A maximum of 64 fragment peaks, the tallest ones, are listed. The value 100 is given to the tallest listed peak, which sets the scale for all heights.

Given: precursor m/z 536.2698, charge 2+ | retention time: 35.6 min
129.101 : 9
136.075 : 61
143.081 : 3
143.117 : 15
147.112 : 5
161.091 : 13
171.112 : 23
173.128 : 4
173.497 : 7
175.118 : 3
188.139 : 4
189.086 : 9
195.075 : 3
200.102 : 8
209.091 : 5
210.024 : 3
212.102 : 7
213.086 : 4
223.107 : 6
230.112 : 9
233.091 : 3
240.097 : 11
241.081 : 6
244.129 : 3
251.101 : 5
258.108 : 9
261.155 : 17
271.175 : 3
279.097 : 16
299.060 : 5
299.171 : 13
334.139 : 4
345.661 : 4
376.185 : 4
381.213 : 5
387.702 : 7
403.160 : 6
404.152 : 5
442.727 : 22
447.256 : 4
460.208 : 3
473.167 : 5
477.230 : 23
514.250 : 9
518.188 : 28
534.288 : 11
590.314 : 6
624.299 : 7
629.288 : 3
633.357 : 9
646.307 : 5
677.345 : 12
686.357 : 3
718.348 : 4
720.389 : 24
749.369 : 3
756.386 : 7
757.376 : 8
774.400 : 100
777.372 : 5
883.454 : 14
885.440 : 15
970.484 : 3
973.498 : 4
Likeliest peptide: TSYSVSNSVK
Probability: 0.99
Error: +0.6 ppm | Bond coverage: 7 of 9 | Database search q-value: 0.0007 | From protein: Cathepsin B (Ctsb, P10605) | Protein's organism: Mus musculus | Measured neutral mass: 1070.525 Da | Termini: one end was not made by the enzyme | Residues whose order the peaks leave open: N7-V9
Annotated peaks: 136.075 -> immonium Y, 720.389 -> y7+, 477.230 -> y9-NH3++, 883.454 -> y8+, 161.091 -> a2+, 534.288 -> y5+, 189.086 -> b2+, 633.357 -> y6+, 129.101 -> y1-H2O+, 147.112 -> y1+, 334.139 -> b3-H2O+, 447.256 -> y4+, 970.484 -> y9+

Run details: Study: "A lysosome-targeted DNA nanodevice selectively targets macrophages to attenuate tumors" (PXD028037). Species sampled: Mus musculus. Peptides were produced with trypsin as the protease. Mass spectrometer: Orbitrap Fusion Lumos. Fragmentation method: HCD.